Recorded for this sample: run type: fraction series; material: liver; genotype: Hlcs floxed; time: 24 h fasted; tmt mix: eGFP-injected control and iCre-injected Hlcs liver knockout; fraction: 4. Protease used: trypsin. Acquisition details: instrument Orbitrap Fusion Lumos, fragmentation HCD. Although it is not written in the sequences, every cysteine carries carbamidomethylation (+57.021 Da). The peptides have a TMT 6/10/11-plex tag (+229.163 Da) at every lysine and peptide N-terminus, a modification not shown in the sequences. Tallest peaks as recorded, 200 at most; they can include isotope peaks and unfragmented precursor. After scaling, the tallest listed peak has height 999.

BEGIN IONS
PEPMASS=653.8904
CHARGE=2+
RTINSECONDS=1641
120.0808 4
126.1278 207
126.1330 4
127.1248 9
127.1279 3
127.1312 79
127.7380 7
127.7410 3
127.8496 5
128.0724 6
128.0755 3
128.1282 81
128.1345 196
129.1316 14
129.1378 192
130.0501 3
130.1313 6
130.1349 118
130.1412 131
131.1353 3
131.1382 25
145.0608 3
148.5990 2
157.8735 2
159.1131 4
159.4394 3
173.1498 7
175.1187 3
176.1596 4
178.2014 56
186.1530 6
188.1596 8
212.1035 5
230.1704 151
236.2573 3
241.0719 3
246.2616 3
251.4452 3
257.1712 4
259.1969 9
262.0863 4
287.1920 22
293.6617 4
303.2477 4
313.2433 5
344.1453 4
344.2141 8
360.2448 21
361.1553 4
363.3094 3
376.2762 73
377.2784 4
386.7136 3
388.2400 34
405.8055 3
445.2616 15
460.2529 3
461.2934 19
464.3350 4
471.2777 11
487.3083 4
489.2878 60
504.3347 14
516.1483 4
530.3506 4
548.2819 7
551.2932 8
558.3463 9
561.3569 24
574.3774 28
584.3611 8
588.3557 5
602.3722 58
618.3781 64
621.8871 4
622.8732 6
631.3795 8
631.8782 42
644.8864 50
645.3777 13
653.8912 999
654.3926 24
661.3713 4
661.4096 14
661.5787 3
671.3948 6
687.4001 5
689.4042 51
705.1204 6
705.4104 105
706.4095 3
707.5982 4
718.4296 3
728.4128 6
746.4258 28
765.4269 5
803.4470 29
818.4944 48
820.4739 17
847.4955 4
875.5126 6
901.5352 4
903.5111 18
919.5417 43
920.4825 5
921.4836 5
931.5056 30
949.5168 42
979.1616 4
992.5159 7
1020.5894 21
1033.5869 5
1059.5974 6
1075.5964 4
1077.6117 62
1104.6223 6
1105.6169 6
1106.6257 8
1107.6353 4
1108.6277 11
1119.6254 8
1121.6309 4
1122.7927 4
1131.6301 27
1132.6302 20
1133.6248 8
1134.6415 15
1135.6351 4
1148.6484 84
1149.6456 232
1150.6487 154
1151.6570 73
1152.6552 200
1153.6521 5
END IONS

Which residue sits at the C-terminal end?
It is lysine (K).

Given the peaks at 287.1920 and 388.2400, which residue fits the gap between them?
The distance between the peaks is 101.0480, which fits the residue mass of threonine (T), 101.0477.

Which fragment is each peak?
reporter (126.1278) | reporter (126.1330) | reporter (127.1248) | reporter (127.1279) | reporter (127.1312) | reporter (128.1282) | reporter (128.1345) | reporter (129.1316) | reporter (129.1378) | reporter (130.1313) | reporter (130.1349) | reporter (130.1412) | reporter (131.1353) | reporter (131.1382) | int SG (145.0608) | tag ion (230.1704) | a1 (259.1969) | b1 (287.1920) | a2 (360.2448) | y1 (376.2762) | y1 13C (377.2784) | b2 (388.2400) | a3 (461.2934) | b3-H2O (471.2777) | y2-NH3 (487.3083) | b3 (489.2878) | y2 (504.3347) | y3 (561.3569) | a4 (574.3774) | b4-H2O (584.3611) | b4 (602.3722) | y4 (618.3781) | precursor-H2O²⁺ (644.8864) | precursor-NH3²⁺ (645.3777) | precursor²⁺ (653.8912) | precursor²⁺ 13C (654.3926) | a5 (661.4096) | b5-H2O (671.3948) | y5-H2O (687.4001) | b5 (689.4042) | y5 (705.4104) | y5 13C (706.4095) | a6 (718.4296) | b6-H2O (728.4128) | b6 (746.4258) | b7 (803.4470) | y6 (818.4944) | y7-H2O (901.5352) | a8 (903.5111) | y7 (919.5417) | b8 (931.5056) | y8 (1020.5894)

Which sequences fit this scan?
GTTLSGGQK
Confidence: 0.99

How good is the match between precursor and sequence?
The mass error is +0.3 ppm, as the calculated m/z is 653.8902.

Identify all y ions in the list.
y1, y2, y3, y4, y5, y6, y7 and y8.

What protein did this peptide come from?
Mitochondrial potassium channel ATP-binding subunit (Abcb8, Q9CXJ4), residues 591 to 599.

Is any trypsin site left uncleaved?
No missed sites.